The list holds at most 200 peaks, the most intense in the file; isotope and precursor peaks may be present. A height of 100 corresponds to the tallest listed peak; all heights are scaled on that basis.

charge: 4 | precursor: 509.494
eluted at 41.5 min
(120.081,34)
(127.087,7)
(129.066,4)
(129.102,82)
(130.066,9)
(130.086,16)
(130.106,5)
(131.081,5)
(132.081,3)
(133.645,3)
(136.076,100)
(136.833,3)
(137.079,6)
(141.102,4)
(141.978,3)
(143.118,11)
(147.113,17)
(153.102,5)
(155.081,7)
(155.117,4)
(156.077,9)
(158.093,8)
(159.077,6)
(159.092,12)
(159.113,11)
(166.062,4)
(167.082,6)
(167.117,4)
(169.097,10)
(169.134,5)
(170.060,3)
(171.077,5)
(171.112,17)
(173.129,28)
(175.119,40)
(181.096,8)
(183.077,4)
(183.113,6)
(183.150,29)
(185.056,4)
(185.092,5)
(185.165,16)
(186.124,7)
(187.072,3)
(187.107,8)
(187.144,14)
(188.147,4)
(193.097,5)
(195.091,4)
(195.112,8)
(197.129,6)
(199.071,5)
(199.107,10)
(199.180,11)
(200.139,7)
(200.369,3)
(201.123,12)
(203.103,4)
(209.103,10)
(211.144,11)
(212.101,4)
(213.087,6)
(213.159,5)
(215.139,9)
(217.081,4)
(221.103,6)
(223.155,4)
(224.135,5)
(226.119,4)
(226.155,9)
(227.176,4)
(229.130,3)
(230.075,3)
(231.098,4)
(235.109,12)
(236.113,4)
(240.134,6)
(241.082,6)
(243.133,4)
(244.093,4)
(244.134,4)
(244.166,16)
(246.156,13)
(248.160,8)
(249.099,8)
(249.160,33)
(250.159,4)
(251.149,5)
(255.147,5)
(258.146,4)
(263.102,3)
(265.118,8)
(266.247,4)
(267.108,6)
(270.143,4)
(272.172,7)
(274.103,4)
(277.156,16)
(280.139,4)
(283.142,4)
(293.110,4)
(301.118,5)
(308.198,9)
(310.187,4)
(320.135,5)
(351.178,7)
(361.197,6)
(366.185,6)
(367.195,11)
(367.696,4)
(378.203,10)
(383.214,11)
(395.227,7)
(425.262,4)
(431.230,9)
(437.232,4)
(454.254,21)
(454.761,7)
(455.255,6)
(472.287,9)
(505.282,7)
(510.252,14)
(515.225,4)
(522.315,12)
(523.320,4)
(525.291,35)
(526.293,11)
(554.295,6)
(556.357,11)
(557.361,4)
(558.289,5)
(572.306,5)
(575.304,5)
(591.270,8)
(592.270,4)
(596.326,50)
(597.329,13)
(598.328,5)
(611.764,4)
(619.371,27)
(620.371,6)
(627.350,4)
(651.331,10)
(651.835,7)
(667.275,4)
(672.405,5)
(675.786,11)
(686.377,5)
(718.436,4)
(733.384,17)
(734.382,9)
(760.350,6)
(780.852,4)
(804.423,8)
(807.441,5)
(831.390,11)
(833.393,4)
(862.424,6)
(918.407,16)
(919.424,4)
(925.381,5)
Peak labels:
- 175.119: y_1 +R
- 246.156: y_2 +A
- 383.214: y_3 +H
- 454.254: y_4 +A
- 525.291: y_5 +A
- 596.326: y_6 +A
- 733.384: y_7 +H
- 367.195: y_7^2+
- 862.424: y_8 +E
- 675.786: y_12^2+
- 780.852: y_14^2+ +PI
- 277.156: b_2 +IY
- 378.203: b_3 +T
- 572.306: b_5 +PP
- 158.093: y_1-NH3
- 229.130: y_2-NH3
- 366.185: y_3-NH3
- 437.232: y_4-NH3
- 667.275: y_12-NH3^2+
- 554.295: b_5-H2O
- 249.160: a_2
- 280.139: HAA internal
- 308.198: PPI internal
- 351.178: HAAA internal
- 136.076: imm. Y
- 137.079: imm. Y iso1
- 367.696: y_7^2+ iso1
- 455.255: y_4 iso1
- 526.293: y_5 iso1
- 597.329: y_6 iso1
- 598.328: y_6 iso2
- 734.382: y_7 iso1
Sequence: IYTPPIEEDDEHAAAHAR - 0.99
Chemical formula: C88H131N25O31; Matched intensity: 32%; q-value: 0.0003
Another precursor seems to contribute: VSASDYFTK (2+), giving y_1 147.113, b_2 187.107, y_2 248.160, b_3 258.146, y_3 395.227, y_4 558.289, y_6 760.350, y_7 831.390

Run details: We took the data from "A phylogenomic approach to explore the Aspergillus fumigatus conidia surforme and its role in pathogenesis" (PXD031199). Conditions of this sample: material: conidial surface peptides (trypsin shaving); medium: potato dextrose agar. Peptides were generated by digestion with trypsin. Instrument | Q Exactive HF.